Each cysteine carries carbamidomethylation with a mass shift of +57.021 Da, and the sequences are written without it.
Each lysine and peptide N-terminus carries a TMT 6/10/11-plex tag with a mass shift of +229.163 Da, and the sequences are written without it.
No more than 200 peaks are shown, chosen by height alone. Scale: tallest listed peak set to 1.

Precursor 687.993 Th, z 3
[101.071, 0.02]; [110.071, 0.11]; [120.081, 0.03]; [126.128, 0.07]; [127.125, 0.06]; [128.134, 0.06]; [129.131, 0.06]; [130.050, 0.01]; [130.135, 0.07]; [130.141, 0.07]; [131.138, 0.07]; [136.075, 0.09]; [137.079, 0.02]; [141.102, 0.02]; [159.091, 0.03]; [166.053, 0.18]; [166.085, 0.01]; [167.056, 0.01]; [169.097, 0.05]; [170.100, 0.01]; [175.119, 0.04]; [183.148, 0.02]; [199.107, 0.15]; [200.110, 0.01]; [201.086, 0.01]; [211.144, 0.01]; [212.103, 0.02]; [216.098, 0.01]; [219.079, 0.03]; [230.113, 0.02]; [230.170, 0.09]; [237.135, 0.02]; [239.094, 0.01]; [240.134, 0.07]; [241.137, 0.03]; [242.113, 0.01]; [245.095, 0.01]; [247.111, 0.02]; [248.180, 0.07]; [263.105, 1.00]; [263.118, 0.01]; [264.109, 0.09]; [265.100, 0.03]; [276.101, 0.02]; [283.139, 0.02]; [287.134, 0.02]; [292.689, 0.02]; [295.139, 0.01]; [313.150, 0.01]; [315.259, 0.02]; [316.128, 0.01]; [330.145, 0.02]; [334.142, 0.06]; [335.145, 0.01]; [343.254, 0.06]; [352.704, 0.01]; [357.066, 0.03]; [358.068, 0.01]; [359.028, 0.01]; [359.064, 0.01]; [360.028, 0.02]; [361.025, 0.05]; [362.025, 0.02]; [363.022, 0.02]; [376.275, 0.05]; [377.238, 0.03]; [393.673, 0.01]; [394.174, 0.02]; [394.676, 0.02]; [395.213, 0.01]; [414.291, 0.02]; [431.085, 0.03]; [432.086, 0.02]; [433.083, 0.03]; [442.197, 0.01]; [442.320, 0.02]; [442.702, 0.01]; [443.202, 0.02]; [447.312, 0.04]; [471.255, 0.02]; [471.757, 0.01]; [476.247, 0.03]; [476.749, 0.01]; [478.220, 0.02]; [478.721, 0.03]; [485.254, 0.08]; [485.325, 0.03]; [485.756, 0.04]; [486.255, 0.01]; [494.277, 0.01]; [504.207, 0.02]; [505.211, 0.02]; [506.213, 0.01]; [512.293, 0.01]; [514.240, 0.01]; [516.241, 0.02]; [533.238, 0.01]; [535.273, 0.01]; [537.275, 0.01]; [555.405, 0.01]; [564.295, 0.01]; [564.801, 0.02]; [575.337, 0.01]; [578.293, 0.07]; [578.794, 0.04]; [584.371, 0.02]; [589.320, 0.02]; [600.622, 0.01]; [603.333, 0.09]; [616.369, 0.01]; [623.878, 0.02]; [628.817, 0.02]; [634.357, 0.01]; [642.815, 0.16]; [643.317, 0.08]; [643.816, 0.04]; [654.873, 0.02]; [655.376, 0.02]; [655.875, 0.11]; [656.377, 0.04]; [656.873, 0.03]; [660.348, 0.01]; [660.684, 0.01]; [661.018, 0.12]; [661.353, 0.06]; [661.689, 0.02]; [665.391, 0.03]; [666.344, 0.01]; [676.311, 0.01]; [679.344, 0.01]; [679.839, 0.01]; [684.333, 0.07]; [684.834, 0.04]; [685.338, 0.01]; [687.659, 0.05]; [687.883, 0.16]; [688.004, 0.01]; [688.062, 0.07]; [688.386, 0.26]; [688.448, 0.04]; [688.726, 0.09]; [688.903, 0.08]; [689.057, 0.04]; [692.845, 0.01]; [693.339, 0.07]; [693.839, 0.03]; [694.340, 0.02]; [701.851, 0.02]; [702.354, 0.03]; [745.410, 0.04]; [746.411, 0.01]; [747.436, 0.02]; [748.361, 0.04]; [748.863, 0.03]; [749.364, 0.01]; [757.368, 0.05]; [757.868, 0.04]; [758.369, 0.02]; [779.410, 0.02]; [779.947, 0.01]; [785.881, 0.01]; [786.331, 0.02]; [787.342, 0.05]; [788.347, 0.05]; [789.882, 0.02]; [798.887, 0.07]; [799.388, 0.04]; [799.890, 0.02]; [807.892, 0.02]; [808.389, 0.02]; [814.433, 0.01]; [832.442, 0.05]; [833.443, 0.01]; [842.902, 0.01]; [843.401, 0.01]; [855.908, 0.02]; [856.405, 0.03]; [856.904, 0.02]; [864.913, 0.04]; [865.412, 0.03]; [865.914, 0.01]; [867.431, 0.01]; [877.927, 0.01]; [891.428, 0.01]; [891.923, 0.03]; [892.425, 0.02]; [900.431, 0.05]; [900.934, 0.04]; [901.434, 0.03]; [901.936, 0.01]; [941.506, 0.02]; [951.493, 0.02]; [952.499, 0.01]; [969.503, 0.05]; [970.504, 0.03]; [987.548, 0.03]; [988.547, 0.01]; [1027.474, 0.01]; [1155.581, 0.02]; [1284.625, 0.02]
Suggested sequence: LAAMESHWETQTNAPM[Oxidation]
Estimated probability: 0.99
Modified residues: oxidation on M16
Formula: C85[13C]4H137N22[15N]O29S2
Monoisotopic mass: 2060.9499 Da
Neutral mass: 2060.957 Da
Termini: one end was not made by the enzyme
Order taken from the database: none
Marked peaks: y1 (166.053) | y2 (263.105) | y3 (334.142) | b1 (343.254) | b2 (414.291) | b3 (485.325) | b4 (616.369) | b5 (745.410) | b6 (832.442) | b7 (969.503) | b7^2 (485.254) | b8 (1155.581) | b8^2 (578.293) | b9 (1284.625) | b9^2 (642.815) | b10^2 (693.339) | b11^2 (757.368) | b12^2 (807.892) | b13^2 (864.913) | b14^2 (900.431) | y2-64 (199.107) | y2-18 (245.095) | b6-18 (814.433) | b7-18 (951.493) | b7-18^2 (476.247) | b10-18^2 (684.333) | b11-18^2 (748.361) | b12-18^2 (798.887) | b13-18^2 (855.908) | b13-17^2 (856.405) | b14-18^2 (891.428) | b14-17^2 (891.923) | a1 (315.259) | a7 (941.506) | int(AP-28) (141.102) | int(AP) (169.097) | int(TQ-18) (212.103) | int(TN) (216.098) | int(TQ) (230.113) | int(NAP) (283.139) | int(TNA) (287.134) | int(WE) (316.128) | immonium Q (101.071) | immonium H (110.071) | immonium W (159.091) | intact tag (230.170) | reporter (126.128) | reporter (127.125) | reporter (128.134) | reporter (129.131) | reporter (130.135) | reporter (130.141) | reporter (131.138) | y1 isotope (167.056) | int(AP) isotope (170.100) | y2-64 isotope (200.110) | y2 isotope (264.109) | y3 isotope (335.145) | b7-18^2 isotope (476.749) | b7^2 isotope (485.756) | b7^2 2nd isotope (486.255) | b8^2 isotope (578.794) | b9^2 isotope (643.317) | b9^2 2nd isotope (643.816) | b10-18^2 isotope (684.834) | b10-18^2 2nd isotope (685.338) | b10^2 isotope (693.839) | b10^2 2nd isotope (694.340) | b5 isotope (746.411) | b11-18^2 isotope (748.863) | b11-18^2 2nd isotope (749.364) | b11^2 isotope (757.868) | b11^2 2nd isotope (758.369) | b12-18^2 isotope (799.388) | b12-18^2 2nd isotope (799.890) | b12^2 isotope (808.389) | b6 isotope (833.443) | b13-17^2 isotope (856.904) | b13^2 isotope (865.412) | b13^2 2nd isotope (865.914) | b14-17^2 isotope (892.425) | b14^2 isotope (900.934) | b14^2 2nd isotope (901.434) | b14^2 3rd isotope (901.936) | b7-18 isotope (952.499) | b7 isotope (970.504)

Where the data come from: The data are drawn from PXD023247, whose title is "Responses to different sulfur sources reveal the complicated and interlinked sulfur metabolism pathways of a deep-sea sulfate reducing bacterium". The specimen is from Oceanidesulfovibrio marinus. Experimental condition: run type: fraction series; strain: CS1; material: cells. Protein cleavage by trypsin. Precursors were fragmented using HCD; instrument: Q Exactive Plus.